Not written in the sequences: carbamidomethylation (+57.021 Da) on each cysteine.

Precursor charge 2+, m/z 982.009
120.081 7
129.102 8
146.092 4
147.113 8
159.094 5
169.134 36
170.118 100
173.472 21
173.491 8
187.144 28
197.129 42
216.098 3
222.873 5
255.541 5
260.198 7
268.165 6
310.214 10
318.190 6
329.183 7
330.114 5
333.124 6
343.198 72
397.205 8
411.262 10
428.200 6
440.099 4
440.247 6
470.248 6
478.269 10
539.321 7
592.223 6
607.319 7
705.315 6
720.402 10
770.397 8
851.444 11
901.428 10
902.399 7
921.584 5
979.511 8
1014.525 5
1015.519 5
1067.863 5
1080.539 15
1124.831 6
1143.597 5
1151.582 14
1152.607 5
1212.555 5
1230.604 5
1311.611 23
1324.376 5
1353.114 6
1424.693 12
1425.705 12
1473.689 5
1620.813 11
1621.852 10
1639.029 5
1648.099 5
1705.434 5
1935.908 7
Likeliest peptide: AGK[+86.0368]PVICATQMLESMIK
Reliability: 0.90
Modifications: hydroxyisobutyrylation on K3 | Molecular formula: C84H147N21O26S3 | Monoisotopic mass: 1961.9988 Da | Neutral mass: 1962.003 Da
Peak labels: y1-18 (129.102), y1 (147.113), y2 (260.198), int PVI (310.214), int CAT (333.124), b3 (343.198), int K[+86.0368]PV (411.262), b4 (440.247), y4 (478.269), b5 (539.321), y5 (607.319), y6 (720.402), y7 (851.444), y8 (979.511), y9 (1080.539), y10 (1151.582), y11 (1311.611), y12 (1424.693), y12 iso1 (1425.705), y14 (1620.813)

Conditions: organism=Mus musculus. The protease used was trypsin. Instrument: Q Exactive Plus, HCD.